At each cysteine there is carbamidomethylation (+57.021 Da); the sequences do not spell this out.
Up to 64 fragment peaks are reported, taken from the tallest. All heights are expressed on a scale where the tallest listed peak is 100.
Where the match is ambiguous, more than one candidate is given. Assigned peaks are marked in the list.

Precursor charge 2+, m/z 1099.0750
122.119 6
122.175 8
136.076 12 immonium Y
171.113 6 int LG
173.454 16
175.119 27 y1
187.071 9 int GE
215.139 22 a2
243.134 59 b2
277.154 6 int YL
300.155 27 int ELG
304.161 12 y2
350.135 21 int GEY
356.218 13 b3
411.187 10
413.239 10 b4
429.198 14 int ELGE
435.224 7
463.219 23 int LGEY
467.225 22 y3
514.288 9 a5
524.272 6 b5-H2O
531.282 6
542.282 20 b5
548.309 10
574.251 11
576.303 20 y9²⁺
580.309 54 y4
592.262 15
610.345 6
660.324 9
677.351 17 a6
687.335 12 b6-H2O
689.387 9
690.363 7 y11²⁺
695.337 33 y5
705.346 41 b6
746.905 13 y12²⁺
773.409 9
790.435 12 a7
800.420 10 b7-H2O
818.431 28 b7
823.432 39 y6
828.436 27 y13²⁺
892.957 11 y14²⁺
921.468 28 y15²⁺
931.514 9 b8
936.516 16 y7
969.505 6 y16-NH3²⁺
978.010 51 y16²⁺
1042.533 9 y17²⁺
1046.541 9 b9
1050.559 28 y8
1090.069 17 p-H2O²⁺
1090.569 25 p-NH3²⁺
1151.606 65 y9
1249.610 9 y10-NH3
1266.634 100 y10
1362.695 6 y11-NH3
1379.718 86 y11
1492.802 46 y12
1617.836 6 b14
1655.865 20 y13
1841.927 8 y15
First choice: LELGEYLLDTNIKDLYER
Estimated probability: 99%
Elemental formula: C99H157N23O33 | Monoisotopic mass: 2196.1314 Da | Precursor error: +1.8 ppm | Matched intensity: 91% | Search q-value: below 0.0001 | Organism: Sulfurospirillum multivorans | Order taken from the database: none

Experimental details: The study's record names Sulfurospirillum multivorans and Sulfurospirillum cavolei NBRC 109482. Sample details: material: cells; extract: crude extract, short SDS gel cleanup. Digestion protease: trypsin. The measurements used Orbitrap Fusion as the mass spectrometer and HCD for fragmentation.